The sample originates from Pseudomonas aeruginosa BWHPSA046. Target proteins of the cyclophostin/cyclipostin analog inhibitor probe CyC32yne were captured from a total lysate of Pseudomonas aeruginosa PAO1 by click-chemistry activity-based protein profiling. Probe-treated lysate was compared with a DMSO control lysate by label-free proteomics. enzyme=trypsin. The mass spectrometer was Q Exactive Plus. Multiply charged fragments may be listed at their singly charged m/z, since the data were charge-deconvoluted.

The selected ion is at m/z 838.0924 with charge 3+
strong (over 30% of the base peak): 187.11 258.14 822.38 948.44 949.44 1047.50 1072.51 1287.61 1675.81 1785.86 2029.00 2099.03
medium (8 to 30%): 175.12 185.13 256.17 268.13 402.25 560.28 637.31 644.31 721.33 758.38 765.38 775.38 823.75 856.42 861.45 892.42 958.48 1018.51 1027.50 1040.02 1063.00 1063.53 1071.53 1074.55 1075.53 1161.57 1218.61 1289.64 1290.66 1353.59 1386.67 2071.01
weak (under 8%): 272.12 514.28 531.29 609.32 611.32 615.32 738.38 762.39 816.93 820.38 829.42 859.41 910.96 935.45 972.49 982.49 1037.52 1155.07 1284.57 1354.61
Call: SVAIANK[+43.0058]GNEVVHNTITGM[+15.9949]DNIR, 90%
Modified residues: carbamylation on K7 and oxidation on M19
Calculated mass: 2511.2500 Da
Intensity explained: 48%
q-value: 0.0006
Protein's organism: Pseudomonas aeruginosa
Measured neutral mass: 2511.255 Da
Annotation: 175.12 (y1), 185.13 (int. AI), 187.11 (b2), 256.17 (int. AIA), 258.14 (b3), 402.25 (y3), 644.31 (y11^2), 721.33 (y6), 758.38 (y7-CH4SO), 822.38 (y7), 856.42 (y15-NH3^2), 935.45 (y8), 1018.51 (y9-H2O), 1027.50 (b10), 1047.50 (b20-NH3^2), 1063.00 (y19-NH3^2), 1071.53 (y19^2), 1155.07 (y21-NH3^2), 1287.61 (y11), 1386.67 (y12), 1785.86 (y16), 2071.01 (y18)